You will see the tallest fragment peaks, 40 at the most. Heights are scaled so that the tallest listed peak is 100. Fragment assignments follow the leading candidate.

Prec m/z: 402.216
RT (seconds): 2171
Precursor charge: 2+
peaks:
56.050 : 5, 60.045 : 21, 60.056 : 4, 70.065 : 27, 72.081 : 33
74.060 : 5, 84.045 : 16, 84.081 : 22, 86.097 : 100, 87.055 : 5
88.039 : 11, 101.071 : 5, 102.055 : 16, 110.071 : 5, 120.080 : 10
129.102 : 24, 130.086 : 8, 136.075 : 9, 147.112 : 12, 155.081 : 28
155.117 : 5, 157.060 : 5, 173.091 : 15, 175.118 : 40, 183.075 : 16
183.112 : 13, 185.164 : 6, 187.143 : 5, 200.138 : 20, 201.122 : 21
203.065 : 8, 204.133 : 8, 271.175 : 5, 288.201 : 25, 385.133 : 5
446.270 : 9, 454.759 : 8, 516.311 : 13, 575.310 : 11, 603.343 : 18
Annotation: immonium S at 60.05, immonium E-H2O at 84.05, immonium L/I at 86.10, immonium D at 88.04, a1 at 102.06, a2 at 173.09, y1 at 175.12, b2-H2O at 183.08, internal SD at 203.07, y2-NH3 at 271.18, y2 at 288.20, b4-H2O at 385.13, y4 at 516.31, y5 at 603.34
Proposed sequence: EASDLLR
Conf.: medium
Observed mass: 802.417 Da

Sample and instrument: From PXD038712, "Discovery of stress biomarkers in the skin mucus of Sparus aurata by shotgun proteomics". The sample analysed here came from Sparus aurata. Sample conditions: material: skin mucus; treatment: hypoxia. Cleaved with trypsin. The instrument was Q Exactive.